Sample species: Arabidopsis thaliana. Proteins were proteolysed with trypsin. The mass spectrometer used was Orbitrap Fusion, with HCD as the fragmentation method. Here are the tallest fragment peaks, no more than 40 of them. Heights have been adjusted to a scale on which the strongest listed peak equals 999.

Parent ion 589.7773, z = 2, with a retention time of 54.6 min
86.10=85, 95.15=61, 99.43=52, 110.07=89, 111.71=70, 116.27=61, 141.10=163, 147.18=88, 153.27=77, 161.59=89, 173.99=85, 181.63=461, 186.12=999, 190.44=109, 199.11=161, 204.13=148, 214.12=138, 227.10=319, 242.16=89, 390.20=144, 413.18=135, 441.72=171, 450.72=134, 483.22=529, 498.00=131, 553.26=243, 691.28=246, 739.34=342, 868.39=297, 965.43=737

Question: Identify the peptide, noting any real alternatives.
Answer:
- NVPEWYDAGK - confident

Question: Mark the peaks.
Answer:
186.12	a2
199.11	internal-PE-CO
204.13	y2
214.12	b2
227.10	internal-PE
390.20	y4
413.18	internal-PEW
483.22	y8²⁺
553.26	y5
691.28	internal-PEWYD
739.34	y6
868.39	y7
965.43	y8

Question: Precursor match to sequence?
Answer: Theoretical m/z 589.7775; mass error -0.3 ppm.